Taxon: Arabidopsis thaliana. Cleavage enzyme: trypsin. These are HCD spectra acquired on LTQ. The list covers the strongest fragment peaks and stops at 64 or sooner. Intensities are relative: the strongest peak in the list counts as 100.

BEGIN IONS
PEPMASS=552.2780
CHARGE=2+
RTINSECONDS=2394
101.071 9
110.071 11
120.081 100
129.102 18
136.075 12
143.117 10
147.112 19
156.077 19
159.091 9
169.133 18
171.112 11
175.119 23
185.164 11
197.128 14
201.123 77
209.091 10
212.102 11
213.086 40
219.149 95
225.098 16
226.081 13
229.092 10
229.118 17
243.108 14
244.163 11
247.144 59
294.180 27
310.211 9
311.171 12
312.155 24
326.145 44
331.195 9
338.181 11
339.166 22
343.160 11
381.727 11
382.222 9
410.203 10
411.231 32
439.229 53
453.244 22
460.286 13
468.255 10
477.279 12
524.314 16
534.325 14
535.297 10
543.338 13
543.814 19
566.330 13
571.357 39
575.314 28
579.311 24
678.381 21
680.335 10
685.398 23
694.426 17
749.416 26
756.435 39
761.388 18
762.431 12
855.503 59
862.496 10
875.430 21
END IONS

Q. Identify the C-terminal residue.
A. Arginine, written R.

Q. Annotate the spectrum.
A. 201.12 [a2], 575.31 [y5], 175.12 [y1], 875.43 [y7], 761.39 [y6], 229.12 [b2], 460.29 [y4], 343.16 [b3], 159.09 [imm. W]

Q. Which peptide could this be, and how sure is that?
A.
* DINWDTLAR (99%)

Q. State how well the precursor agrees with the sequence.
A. The computed m/z is 552.2776; the error is therefore +0.7 ppm.